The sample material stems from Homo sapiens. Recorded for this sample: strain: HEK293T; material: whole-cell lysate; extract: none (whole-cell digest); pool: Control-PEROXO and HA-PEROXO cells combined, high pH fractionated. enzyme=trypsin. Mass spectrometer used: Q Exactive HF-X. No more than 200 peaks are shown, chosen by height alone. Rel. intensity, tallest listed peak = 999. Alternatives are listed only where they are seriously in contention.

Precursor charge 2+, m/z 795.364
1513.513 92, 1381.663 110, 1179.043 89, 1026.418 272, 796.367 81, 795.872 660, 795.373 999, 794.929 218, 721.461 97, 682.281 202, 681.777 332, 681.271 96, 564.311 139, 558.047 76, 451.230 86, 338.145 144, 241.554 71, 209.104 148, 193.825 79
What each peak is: 1026.42 -> y9; 209.10 -> b2; 338.15 -> b3; 564.31 -> b5; 451.23 -> b4
Match: AHEILPNLVC(mmts)C(mmts)SAK [0.90]
Chemical formula: C66H112N18O19S4
Theoretical neutral mass: 1588.7234 Da
Cleavages seen: 4 of 13
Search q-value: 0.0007